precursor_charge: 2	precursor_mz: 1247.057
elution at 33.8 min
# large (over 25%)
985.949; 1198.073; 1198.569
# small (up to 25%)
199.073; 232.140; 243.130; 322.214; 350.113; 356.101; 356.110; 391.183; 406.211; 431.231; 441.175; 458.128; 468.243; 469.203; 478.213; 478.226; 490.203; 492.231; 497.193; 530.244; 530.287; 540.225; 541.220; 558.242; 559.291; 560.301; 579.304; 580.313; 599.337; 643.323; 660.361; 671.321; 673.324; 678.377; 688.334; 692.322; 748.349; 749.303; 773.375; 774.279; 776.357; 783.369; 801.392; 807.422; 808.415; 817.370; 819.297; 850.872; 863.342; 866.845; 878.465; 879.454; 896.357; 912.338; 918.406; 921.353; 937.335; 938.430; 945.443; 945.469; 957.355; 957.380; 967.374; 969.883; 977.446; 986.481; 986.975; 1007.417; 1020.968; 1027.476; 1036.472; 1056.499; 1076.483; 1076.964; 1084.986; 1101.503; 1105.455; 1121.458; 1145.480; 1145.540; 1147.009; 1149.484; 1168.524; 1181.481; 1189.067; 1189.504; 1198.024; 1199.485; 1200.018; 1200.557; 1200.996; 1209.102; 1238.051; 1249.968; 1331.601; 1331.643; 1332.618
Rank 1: LLES[Phospho]PGVEAGEGEAEKEEAGAQGR [99%]
Modifications: phosphorylation on S4
Monoisotopic mass: 2492.1068 Da
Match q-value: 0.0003
Taxon: Homo sapiens
Explained peaks:
y(2)	232.140
y(4)	431.231
y(6)	559.291
b(6)-H3PO4	579.304
y(7)-NH3	671.321
b(7)-H3PO4	678.377
y(7)	688.334
b(7)	776.357
b(8)-H3PO4	807.422
y(8)	817.370
y(17)-NH3^2	850.872
b(9)-H3PO4	878.465
y(9)	945.469
y(20)-NH3^2	977.446
y(20)^2	985.949
y(10)-H2O	1056.499
y(22)-H3PO4^2	1084.986
y(11)	1145.540
parent-H3PO4^2	1198.073
parent-H3PO4^2 iso1	1198.569
parent-H2O^2	1238.051
y(13)	1331.601

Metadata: The sample was prepared from Homo sapiens. Enzyme: trypsin. The instrument was autoflex.